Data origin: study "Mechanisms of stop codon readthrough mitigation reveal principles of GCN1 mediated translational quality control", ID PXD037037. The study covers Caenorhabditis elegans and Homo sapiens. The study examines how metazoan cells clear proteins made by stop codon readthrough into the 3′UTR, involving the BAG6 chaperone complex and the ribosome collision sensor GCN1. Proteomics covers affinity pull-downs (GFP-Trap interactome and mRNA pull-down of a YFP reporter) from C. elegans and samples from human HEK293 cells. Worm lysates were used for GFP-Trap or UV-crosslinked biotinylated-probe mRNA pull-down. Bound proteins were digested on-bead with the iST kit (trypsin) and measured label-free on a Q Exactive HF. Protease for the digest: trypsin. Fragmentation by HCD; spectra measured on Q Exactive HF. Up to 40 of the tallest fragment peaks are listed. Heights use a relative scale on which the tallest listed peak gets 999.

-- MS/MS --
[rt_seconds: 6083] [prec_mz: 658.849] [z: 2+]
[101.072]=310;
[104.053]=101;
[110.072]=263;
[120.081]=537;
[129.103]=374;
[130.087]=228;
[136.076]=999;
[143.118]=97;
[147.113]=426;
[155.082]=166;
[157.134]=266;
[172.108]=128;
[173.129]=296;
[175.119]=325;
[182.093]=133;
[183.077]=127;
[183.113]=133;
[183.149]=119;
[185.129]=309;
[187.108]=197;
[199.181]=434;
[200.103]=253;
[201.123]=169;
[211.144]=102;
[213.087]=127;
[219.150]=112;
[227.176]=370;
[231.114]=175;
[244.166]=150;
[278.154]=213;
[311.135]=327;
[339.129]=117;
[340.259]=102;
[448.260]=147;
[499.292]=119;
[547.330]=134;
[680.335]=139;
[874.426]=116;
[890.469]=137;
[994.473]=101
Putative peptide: QAQVDEVVGIMK - 99%
Matched intensity: 33%; Backbone bonds with an ion: 6 of 11; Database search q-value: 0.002; Species: Caenorhabditis elegans; Order not fixed by the main ion series: Q1-A2, Q3-V4, D5-V7, G9-I10
Explained peaks:
* 101.072 = a1
* 104.053 = imm M
* 129.103 = y1-H2O
* 130.087 = y1-NH3
* 147.113 = y1
* 172.108 = a2
* 182.093 = b2-H2O
* 183.077 = b2-NH3
* 200.103 = b2
* 278.154 = y2
* 311.135 = b3-NH3
* 448.260 = y4
* 547.330 = y5
* 890.469 = y8